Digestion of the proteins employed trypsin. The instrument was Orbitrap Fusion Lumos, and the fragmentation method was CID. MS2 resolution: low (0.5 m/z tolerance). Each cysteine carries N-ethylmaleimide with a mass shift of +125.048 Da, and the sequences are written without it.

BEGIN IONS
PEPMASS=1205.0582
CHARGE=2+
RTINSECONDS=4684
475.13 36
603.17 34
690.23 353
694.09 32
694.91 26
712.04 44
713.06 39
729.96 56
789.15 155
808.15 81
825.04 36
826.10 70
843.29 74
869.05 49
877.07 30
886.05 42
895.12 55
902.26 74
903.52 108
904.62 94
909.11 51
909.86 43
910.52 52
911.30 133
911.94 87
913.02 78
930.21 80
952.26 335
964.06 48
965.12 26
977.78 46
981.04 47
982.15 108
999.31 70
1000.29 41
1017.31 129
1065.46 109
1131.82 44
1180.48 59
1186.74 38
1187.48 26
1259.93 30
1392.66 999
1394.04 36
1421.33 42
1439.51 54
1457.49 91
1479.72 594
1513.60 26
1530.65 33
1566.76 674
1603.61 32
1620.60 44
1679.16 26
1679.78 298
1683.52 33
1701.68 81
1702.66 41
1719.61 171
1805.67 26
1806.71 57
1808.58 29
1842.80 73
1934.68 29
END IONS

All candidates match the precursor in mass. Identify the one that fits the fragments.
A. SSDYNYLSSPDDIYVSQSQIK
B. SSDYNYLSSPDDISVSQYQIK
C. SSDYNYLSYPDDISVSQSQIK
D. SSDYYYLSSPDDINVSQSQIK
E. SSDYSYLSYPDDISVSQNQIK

It is A, SSDYNYLSSPDDIYVSQSQIK.

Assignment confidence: 99%
Interpreted peaks: 475.13 -> y4, 603.17 -> y5, 690.23 -> y6, 789.15 -> y7, 952.26 -> y8, 1065.46 -> y9, 1180.48 -> y10, 1392.66 -> y12, 1479.72 -> y13, 1566.76 -> y14, 1679.78 -> y15, 1842.80 -> y16, 843.29 -> b7, 930.21 -> b8, 1017.31 -> b9, 1457.49 -> b13, 1620.60 -> b14, 1719.61 -> b15, 1806.71 -> b16, 1934.68 -> b17, 712.04 -> b6-H2O, 826.10 -> b7-NH3, 999.31 -> b9-H2O, 1439.51 -> b13-H2O, 1603.61 -> b14-NH3, 1701.68 -> b15-H2O, 902.26 -> a8